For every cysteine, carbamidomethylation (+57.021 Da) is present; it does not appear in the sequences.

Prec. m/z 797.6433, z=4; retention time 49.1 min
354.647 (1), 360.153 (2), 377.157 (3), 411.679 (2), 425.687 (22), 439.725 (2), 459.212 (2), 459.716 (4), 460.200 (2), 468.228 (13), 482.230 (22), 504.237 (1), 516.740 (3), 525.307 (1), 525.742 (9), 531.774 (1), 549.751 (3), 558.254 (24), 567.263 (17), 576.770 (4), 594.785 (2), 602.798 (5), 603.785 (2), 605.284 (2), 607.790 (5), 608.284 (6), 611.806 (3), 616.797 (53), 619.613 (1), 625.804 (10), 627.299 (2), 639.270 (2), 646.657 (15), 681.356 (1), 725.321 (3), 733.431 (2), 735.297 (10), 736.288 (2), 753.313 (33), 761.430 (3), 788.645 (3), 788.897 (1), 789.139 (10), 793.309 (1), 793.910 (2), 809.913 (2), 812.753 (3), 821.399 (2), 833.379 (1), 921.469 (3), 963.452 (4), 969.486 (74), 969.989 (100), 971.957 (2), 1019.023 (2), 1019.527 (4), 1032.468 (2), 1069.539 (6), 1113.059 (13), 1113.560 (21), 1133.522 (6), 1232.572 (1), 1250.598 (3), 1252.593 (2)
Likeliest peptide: GHEDLSNPISTVPSLAGVHVGTWVEDIDSR
Assignment confidence: high
Formula: C138H215N39O48 | Theoretical neutral mass: 3186.5582 Da | Precursor error: -4.4 ppm | Explained intensity: 78% | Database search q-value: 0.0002 | Protein: Tail terminator (18, Q9B0A3) | Residues: 18-47 | Observed mass: 3186.544 Da | Order not fixed by the main ion series: G1-S6, P13-A16, G17-E25, D26-R30
Peak identities:
| m/z | ion |
|---|---|
| 605.28 | y5 |
| 969.49 | y18^2 |
| 646.66 | y18^3 |
| 1019.02 | y19^2 +V |
| 1069.54 | y20^2 +T |
| 1113.06 | y21^2 +S |
| 639.27 | b6 |
| 753.31 | b7 +N |
| 377.16 | b7^2 |
| 425.69 | b8^2 +P |
| 963.45 | b9 +I |
| 482.23 | b9^2 |
| 525.74 | b10^2 +S |
| 1250.60 | b12 +TV |
| 625.80 | b12^2 |
| 809.91 | b16^2 |
| 360.15 | y3-NH3 |
| 735.30 | b7-H2O |
| 736.29 | b7-NH3 |
| 1032.47 | b10-H2O |
| 516.74 | b10-H2O^2 |
| 1133.52 | b11-H2O |
| 567.26 | b11-H2O^2 |
| 1232.57 | b12-H2O |
| 616.80 | b12-H2O^2 |
| 725.32 | a7 |
| 969.99 | y18^2 M+1 |
| 1019.53 | y19^2 M+1 |
| 1113.56 | y21^2 M+1 |

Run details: The origin of the sample is Mycobacterium phage Bxb1. Recorded for this sample: material: purified phage particles; extract: SDS lysate, S-trap tryptic digest. Cleavage enzyme: trypsin. Spectra from timsTOF Pro 2.